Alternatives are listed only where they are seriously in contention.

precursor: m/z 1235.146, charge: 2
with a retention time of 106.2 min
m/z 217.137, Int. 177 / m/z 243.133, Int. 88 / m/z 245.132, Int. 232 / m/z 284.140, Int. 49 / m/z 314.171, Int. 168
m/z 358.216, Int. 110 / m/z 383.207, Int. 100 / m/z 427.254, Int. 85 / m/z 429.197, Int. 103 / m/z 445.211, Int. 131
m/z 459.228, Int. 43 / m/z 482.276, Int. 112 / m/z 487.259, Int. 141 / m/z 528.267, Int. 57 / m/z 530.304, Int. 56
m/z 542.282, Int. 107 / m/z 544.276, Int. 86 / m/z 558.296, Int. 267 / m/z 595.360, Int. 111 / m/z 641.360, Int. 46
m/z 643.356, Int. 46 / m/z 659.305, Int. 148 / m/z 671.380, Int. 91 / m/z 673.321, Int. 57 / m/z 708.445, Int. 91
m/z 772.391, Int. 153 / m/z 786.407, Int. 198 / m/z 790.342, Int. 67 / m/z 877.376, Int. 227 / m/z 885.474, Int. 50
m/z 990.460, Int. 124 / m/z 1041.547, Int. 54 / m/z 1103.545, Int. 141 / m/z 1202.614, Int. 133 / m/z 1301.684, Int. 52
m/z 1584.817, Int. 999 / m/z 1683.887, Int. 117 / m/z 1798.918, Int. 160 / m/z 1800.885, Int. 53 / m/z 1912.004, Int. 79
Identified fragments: a2 at 217.137; internal IE at 243.133; b2 at 245.132; internal PW at 284.140; internal IEA at 314.171; b3 at 358.216; internal VPW at 383.207; internal IIEA at 427.254; internal EALD at 429.197; internal VPWV at 482.276; b4 at 487.259; a5 at 530.304; y4 at 544.276; b5 at 558.296; internal PWVVL at 595.360; y5 at 659.305; b6 at 671.380; internal PWVVLL at 708.445; b7 at 786.407; y6 at 790.342; y7 at 877.376; b8 at 885.474; y8 at 990.460; y9 at 1103.545; y10 at 1202.614; y11 at 1301.684; y13 at 1584.817; y14 at 1683.887; y15 at 1798.918; y16 at 1912.004
Match: MIIEALDVPWVVLLSMDSFYK
Match confidence: firm, 99%
Share of listed intensity explained: 86%
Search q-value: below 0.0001
Source protein: Uridine-cytidine kinase-like 1 (Uckl1, Q91YL3)
Location: 117-137
Measured neutral mass: 2468.277 Da
Residues the ladder does not order: M1-I2, P9-W10, S18-K21

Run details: Organism: Mus musculus. Enzymatic digestion was performed using trypsin. Acquisition details: instrument Q Exactive HF-X, fragmentation HCD.